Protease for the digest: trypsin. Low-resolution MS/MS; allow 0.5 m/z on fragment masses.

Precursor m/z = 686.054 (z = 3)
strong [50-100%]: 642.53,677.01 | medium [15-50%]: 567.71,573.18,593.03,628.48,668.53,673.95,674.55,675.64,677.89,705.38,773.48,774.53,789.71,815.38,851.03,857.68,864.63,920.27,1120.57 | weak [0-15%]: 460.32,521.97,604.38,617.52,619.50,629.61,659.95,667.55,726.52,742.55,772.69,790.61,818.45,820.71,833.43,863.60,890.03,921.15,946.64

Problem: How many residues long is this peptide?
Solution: Residues: 21.

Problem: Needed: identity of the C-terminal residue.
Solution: K, that is, lysine.

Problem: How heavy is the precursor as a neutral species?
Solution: 2055.140 Da [(m/z − 1.00728) × 3].

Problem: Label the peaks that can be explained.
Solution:
- y4+, 460.32
- y5+, 573.18
- b13++, 593.03
- b14++, 642.53
- b16++, 742.55
- y15++, 772.69
- y7+, 773.48
- y7+ isotope, 774.53
- y17++, 857.68
- b18++, 863.60
- b19++, 920.27
- b20-H2O++, 946.64

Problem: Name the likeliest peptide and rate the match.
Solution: ASAIGIVAHSYGGVVTLELAK
ID confidence: 99%

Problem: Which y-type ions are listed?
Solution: y4, y5, y7, y15 and y17.